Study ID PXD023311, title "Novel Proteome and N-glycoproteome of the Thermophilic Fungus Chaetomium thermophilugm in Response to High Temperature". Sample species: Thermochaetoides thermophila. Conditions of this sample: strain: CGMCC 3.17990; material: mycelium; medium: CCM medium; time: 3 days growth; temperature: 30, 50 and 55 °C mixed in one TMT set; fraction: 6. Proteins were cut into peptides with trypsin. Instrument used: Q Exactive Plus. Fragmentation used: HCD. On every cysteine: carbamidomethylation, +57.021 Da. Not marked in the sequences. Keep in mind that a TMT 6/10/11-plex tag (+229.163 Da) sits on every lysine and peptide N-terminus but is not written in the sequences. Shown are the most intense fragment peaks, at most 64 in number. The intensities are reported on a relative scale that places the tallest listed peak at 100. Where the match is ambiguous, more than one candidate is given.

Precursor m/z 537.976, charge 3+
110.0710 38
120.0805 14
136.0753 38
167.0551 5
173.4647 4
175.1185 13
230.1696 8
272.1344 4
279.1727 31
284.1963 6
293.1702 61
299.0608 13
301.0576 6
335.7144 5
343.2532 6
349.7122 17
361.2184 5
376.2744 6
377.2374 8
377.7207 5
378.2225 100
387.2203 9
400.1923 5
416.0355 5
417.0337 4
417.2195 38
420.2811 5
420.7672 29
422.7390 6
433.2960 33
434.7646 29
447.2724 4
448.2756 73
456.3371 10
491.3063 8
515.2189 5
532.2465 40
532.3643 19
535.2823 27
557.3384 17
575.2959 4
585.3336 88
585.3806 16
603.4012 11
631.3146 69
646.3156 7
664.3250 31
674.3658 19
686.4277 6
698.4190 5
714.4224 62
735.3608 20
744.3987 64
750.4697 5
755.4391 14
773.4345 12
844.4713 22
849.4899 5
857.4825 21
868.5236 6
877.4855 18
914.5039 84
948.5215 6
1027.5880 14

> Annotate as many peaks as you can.
175.1185 -> y1+, 417.2195 -> y3+, 532.2465 -> y4+, 631.3146 -> y5+, 744.3987 -> y6+, 857.4825 -> y7+, 914.5039 -> y8+, 1027.5880 -> y9+, 377.2374 -> b1+, 448.2756 -> b2+, 585.3336 -> b3+, 293.1702 -> b3++, 698.4190 -> b4+, 349.7122 -> b4++, 755.4391 -> b5+, 378.2225 -> b5++, 868.5236 -> b6+, 434.7646 -> b6++, 491.3063 -> b7++, 272.1344 -> y2-NH3+, 400.1923 -> y3-NH3+, 515.2189 -> y4-NH3+, 420.2811 -> a2+, 557.3384 -> a3+, 284.1963 -> int LGL, 110.0710 -> imm(H), 120.0805 -> imm(F), 230.1696 -> intact tag

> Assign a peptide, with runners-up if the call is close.
FAHLGLLVDQNR
Posterior probability: 99%
Not ruled out: none found
Another precursor seems to contribute: ILEEYAESSSVR/3 at m/z 537.95, with 361.2184 -> y3+, 456.3371 -> b2+, 535.2823 -> y5+, 585.3806 -> b3+, 664.3250 -> y6+, 714.4224 -> b4+, 735.3608 -> y7+, 877.4855 -> b5+, 948.5215 -> b6+